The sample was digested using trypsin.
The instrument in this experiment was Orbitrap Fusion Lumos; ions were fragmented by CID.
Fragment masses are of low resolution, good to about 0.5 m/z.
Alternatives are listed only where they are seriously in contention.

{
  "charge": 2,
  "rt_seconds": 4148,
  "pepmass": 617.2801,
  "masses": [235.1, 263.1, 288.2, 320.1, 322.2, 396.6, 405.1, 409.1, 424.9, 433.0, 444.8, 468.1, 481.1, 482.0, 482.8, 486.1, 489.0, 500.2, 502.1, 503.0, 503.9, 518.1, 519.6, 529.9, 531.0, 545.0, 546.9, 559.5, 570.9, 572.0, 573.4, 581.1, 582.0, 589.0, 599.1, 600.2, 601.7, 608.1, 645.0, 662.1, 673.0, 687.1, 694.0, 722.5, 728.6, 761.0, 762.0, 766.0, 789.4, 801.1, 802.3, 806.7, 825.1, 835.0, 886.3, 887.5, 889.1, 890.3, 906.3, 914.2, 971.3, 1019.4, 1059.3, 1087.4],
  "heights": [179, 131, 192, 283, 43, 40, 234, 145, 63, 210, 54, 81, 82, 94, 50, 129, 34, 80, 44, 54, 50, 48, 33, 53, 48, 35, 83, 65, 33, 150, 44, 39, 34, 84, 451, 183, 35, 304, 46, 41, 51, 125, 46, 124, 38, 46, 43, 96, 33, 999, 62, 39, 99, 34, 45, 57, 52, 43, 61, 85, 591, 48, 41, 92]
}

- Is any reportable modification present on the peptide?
  No, there is none to report.

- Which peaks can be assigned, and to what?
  [(409.1, "y3"), (572.0, "y4"), (687.1, "y5"), (801.1, "y6"), (914.2, "y7"), (971.3, "y8"), (486.1, "y8^2"), (559.5, "y9^2"), (263.1, "b2"), (320.1, "b3"), (433.0, "b4"), (546.9, "b5"), (662.1, "b6"), (825.1, "b7"), (1059.3, "b9"), (645.0, "b6-NH3"), (405.1, "a4"), (608.1, "precursor-H2O^2"), (802.3, "y6+i")]

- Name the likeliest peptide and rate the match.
  DFGINDYSFR (confidence 99%)

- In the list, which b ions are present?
  b2, b3, b4, b5, b6, b7 and b9.

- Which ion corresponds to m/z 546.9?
  The peak at m/z 546.9 belongs to b5, i.e. the first 5 residues (DFGIN), charge 1+.

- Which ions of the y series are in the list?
  y3, y4, y5, y6, y7, y8 and y9.